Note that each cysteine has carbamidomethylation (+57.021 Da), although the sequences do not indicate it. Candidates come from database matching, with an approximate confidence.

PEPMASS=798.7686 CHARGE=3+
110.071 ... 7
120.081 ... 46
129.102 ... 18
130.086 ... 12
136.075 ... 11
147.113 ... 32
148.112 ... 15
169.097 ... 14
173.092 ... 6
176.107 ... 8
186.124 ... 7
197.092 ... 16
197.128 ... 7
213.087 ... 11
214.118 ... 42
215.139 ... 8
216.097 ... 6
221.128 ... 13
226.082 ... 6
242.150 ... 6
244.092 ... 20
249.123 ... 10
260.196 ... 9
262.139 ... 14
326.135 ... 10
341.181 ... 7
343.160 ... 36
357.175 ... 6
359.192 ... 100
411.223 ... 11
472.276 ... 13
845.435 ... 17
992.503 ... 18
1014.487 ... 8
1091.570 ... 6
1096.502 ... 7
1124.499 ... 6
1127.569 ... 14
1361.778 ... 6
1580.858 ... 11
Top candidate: VNEITFITDHGIELLQVIPDK (probable)
Modified residues: none; Chemical formula: C109H176N26O34; Matched intensity: 74%; Precursor neutral mass: 2393.284 Da; Order not shown by the fragments: V1-N2, I4-D9, H10-V17
Assignments:
110.071 ... 7 = imm. H
120.081 ... 46 = imm. F
129.102 ... 18 = y1-H2O
130.086 ... 12 = y1-NH3
136.075 ... 11 = unassigned
147.113 ... 32 = y1
148.112 ... 15 = unassigned
169.097 ... 14 = unassigned
173.092 ... 6 = unassigned
176.107 ... 8 = unassigned
186.124 ... 7 = a2
197.092 ... 16 = b2-NH3
197.128 ... 7 = int(IT-H2O)
213.087 ... 11 = int(PD)
214.118 ... 42 = b2
215.139 ... 8 = int(IT)
216.097 ... 6 = int(NE-CO)
221.128 ... 13 = int(TF-CO)
226.082 ... 6 = int(NE-H2O)
242.150 ... 6 = int(LQ)
244.092 ... 20 = int(NE)
249.123 ... 10 = int(TF)
260.196 ... 9 = unassigned
262.139 ... 14 = y2
326.135 ... 10 = b3-NH3
341.181 ... 7 = y3-H2O
343.160 ... 36 = b3
357.175 ... 6 = int(NEI)
359.192 ... 100 = y3
411.223 ... 11 = unassigned
472.276 ... 13 = y4
845.435 ... 17 = unassigned
992.503 ... 18 = unassigned
1014.487 ... 8 = unassigned
1091.570 ... 6 = unassigned
1096.502 ... 7 = unassigned
1124.499 ... 6 = unassigned
1127.569 ... 14 = unassigned
1361.778 ... 6 = y12
1580.858 ... 11 = unassigned

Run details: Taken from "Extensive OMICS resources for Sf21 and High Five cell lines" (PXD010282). The study's record names Spodoptera frugiperda and Trichoplusia ni. Sample conditions: strain: Sf21; material: cells; extract: tryptic peptides, high pH reversed-phase prefractionated; method: MaxQuant Andromeda peak list, HCD FTMS. The digestion used trypsin. Where isotope peaks gave a fragment's charge, it was converted to its singly charged m/z.